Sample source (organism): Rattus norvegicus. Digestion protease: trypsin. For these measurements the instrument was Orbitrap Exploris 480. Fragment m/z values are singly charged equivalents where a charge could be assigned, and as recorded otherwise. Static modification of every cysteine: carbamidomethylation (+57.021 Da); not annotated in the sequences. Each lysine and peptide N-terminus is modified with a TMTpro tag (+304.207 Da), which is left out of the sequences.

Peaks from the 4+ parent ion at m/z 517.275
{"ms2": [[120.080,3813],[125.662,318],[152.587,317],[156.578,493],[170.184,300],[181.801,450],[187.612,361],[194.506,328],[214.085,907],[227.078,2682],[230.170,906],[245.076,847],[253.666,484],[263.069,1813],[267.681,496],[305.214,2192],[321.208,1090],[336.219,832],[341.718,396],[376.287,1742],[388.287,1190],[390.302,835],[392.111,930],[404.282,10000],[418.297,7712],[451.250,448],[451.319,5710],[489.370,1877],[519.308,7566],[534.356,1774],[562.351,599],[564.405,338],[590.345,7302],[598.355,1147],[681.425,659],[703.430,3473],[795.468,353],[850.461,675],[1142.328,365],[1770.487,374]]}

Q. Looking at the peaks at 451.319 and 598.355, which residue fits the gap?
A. The distance between the peaks is 147.036, which fits the residue mass of methionine (M) with oxidation, 147.035.

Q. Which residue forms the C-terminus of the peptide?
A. K (lysine).

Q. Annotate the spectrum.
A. y1 = 451.319; y2 = 598.355; b1 = 404.282; b2 = 519.308; b3 = 590.345; b4 = 703.430; b5 = 850.461; y2-CH4SO = 534.356; y3-CH4SO = 681.425; y4-CH4SO = 795.468; a1 = 376.287; a3 = 562.351; int(DE) = 245.076; int(M[Oxidation]D) = 263.069; int(M[Oxidation]DE) = 392.111; Imm-F = 120.080; cleaved tag = 305.214

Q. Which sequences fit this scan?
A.
* VDALM[Oxidation]DEINFM[Oxidation]K (99%)

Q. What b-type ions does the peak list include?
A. b1, b2, b3, b4 and b5.

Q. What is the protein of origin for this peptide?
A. Keratin, type II cytoskeletal 5 (Krt5, Q6P6Q2), residues 289 to 300 (not unique: other genes encoding it, 1).